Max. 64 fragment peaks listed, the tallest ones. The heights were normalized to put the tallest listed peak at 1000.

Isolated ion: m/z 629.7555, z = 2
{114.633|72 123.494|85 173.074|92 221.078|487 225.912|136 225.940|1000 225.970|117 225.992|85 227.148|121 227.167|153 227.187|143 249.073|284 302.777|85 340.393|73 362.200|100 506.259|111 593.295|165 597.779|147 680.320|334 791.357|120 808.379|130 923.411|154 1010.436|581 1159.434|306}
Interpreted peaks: 221.078: a2 | 249.073: b2 | 362.200: y4 | 506.259: y6 | 593.295: y7 | 680.320: y8 | 791.357: y9-NH3 | 808.379: y9 | 923.411: y10 | 1010.436: y11 | 1159.434: y12
Rank 1: VC[Methylthio]SDQSSGSGTGK
Match probability: 99%
Competing matches: n/a
Mods: methylthio (MMTS) blocking on C2
Chemical formula: C46H79N15O22S2
Theoretical neutral mass: 1257.4966 Da
Precursor error: -0.1 ppm
Explained intensity: 55%
Bonds covered: 8 of 12
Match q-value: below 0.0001
Protein: Axin-1 (AXIN1, O15169)
Position in protein: 220-232
Order not fixed by the main ion series: G8-S9, G10-K13

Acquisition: Biological source: Homo sapiens. Experimental condition: strain: HEK293T; material: whole-cell lysate; extract: none (whole-cell digest); pool: Control-PEROXO and HA-PEROXO cells combined, high pH fractionated. For digestion, trypsin was used. These spectra were measured on Q Exactive HF-X.